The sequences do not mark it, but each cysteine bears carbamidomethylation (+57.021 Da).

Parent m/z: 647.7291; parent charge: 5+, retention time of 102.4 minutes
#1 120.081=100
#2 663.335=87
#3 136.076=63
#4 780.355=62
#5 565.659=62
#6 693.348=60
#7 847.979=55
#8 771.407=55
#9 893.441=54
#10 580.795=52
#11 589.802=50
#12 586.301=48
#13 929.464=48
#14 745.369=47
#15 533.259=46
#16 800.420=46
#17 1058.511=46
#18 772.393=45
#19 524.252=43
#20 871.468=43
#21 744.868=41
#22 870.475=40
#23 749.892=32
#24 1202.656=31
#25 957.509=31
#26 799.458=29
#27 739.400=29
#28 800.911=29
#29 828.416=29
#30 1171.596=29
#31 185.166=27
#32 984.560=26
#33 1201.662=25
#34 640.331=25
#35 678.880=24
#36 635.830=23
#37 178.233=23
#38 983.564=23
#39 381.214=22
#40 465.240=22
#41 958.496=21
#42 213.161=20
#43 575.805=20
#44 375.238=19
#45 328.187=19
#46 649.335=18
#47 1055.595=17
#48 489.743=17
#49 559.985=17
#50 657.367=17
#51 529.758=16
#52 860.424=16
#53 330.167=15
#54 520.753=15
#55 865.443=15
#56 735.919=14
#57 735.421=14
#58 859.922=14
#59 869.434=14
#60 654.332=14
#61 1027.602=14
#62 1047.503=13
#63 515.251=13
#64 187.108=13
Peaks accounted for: 375.238 (y3), 828.416 (y7), 929.464 (y8), 465.240 (y8++), 1058.511 (y9), 529.758 (y9++), 1171.596 (y10), 586.301 (y10++), 635.830 (y11++), 693.348 (y12++), 749.892 (y13++), 800.420 (y14++), 489.743 (b9++), 533.259 (b10++), 589.802 (b11++), 663.335 (b12++), 744.868 (b13++), 520.753 (y9-H2O++), 865.443 (y15-NH3++), 1047.503 (b10-H2O), 524.252 (b10-H2O++), 580.795 (b11-H2O++), 654.332 (b12-H2O++), 859.922 (b15-H2O++), 330.167 (internal TLD), 120.081 (imm(F)), 136.076 (imm(Y)), 745.369 (b13++ iso1), 860.424 (b15-H2O++ iso1)
Leading candidate: EHRQEAGLGSLFYFTLDVLETGCHVLSR - confident, 99%
Mods: only the fixed ones; Chemical formula: C143H220N40O44S; Calculated monoisotopic mass: 3233.5928 Da; Share of listed intensity explained: 52%; Cleavages seen: 14 of 27; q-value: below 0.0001; Neutral mass: 3233.609 Da; Order not fixed by the main ion series: E1-G9, G22-V25, L26-R28
Likely co-fragmented peptide: VLDPNTVFALVNYISFK, 3+, precursor 647.36. Ions: 213.161 (b2), 328.187 (b3), 381.214 (y3), 640.331 (b6), 657.367 (y5), 739.400 (b7), 771.407 (y6), 870.475 (y7), 957.509 (b9), 983.564 (y8), 1201.662 (y10)

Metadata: The proteins were cleaved with trypsin. Spectra were recorded on Orbitrap Fusion Lumos using HCD fragmentation.